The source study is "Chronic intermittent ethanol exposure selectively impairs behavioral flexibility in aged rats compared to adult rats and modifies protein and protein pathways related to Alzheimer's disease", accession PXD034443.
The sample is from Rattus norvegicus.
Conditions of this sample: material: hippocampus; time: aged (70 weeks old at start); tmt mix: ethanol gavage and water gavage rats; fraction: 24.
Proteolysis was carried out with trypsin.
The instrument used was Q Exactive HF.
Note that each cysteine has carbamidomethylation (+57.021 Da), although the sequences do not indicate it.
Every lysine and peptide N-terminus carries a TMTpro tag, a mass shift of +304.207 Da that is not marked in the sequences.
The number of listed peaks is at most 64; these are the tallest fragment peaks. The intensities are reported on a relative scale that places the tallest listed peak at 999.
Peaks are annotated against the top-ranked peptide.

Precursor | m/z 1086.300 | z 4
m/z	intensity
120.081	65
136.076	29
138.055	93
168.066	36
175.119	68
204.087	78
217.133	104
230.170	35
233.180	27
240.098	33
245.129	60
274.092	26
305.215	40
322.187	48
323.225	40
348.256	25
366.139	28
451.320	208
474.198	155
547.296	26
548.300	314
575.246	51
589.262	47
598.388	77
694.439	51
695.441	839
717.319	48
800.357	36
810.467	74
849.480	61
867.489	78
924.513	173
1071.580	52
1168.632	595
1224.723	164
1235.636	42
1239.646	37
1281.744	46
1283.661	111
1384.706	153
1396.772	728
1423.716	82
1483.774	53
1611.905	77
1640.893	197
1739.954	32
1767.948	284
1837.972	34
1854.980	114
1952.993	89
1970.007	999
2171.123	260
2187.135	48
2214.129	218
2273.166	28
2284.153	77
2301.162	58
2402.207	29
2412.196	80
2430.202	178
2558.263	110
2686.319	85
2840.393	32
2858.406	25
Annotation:
y3: 695.441
b8: 1396.772
y8: 1168.632
b3: 548.300
y1: 451.320
b10: 1640.893
y6: 924.513
b6: 1224.723
int(PFGGD): 474.198
y10: 1384.706
y9: 1283.661
int(PF-CO): 217.133
b13-H2O: 1952.993
y5: 867.489
b16-H2O: 2284.153
y2: 598.388
y4: 810.467
imm(F): 120.081
y5-H2O: 849.480
int(PF): 245.129
y11: 1483.774
y7: 1071.580
int(PFQSD): 575.246
int(PFSEQQ): 717.319
int(PFSEQ): 589.262
b7: 1281.744
whole tag: 305.215
b12-H2O: 1837.972
Likeliest peptide: GADPFKGDPFQSDPFSEQQTAVTDPFGGDPFK, probability 0.99
PTMs: only the fixed ones; Calculated mass: 4341.1688 Da; Intensity explained: 57%; Bond coverage: 16 of 31; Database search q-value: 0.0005